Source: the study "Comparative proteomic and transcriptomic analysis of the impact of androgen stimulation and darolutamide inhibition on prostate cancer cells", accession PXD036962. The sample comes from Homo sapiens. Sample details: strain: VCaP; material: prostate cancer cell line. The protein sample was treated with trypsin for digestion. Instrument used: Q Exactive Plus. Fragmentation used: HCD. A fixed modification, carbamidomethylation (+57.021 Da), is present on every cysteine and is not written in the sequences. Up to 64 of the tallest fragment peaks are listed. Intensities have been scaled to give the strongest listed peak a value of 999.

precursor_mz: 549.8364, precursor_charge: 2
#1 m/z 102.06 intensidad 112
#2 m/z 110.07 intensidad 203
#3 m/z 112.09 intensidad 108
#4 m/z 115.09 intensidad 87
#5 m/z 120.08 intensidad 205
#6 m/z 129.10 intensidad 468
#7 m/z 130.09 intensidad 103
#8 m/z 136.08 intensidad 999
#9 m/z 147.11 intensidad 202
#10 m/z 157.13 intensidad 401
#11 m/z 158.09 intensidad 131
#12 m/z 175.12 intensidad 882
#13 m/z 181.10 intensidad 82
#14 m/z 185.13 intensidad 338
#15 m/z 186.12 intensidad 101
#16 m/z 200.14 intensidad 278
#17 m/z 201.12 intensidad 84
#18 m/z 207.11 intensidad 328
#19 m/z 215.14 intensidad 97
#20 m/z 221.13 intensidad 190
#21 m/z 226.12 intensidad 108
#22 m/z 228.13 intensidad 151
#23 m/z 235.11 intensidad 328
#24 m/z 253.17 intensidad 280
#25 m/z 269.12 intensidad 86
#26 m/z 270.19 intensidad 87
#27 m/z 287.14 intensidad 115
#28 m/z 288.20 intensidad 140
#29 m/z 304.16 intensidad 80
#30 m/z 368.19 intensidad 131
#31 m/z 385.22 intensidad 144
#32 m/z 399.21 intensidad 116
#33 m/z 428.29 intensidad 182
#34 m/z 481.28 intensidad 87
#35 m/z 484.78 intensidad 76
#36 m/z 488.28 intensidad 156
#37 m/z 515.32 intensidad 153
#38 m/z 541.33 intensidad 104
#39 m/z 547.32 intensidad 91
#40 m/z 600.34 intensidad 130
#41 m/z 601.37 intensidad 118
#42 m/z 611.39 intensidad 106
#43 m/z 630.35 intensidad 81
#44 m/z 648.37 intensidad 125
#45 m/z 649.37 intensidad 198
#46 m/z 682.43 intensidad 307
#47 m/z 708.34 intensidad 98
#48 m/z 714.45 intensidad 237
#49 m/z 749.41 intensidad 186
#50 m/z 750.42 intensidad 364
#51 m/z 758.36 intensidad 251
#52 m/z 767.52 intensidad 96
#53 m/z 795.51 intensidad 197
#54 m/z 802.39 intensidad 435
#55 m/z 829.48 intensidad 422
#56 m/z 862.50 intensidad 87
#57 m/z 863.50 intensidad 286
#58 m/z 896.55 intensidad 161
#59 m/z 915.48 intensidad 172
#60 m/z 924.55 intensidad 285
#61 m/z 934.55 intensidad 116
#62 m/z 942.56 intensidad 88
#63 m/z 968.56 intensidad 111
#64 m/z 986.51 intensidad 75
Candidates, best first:
1) IRDLIAIER 0.99
Mods: none
Precursor error: +2.3 ppm
Backbone bonds with an ion: 7 of 8
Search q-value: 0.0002
Protein match: Peptide-N(4)-(N-acetyl-beta-glucosaminyl)asparagine amidase (NGLY1, Q96IV0)
Residues: 101-109
Order not fixed by the main ion series: I1-R2
Labelled peaks: y1 (175.12) | y2 (304.16) | y4 (488.28) | y5 (601.37) | y6 (714.45) | y7 (829.48) | b2 (270.19) | b3 (385.22) | b5 (611.39) | b6 (682.43) | b7 (795.51) | b8 (924.55) | y1-NH3 (158.09) | y2-NH3 (287.14) | y8-NH3 (968.56) | y8-NH3 2+ (484.78) | b2-NH3 (253.17) | b3-NH3 (368.19) | b4-NH3 (481.28) | a7 (767.52) | a8 (896.55) | precursor-NH3 2+ (541.33) | imm(E) (102.06) | imm(R-NH3) (112.09)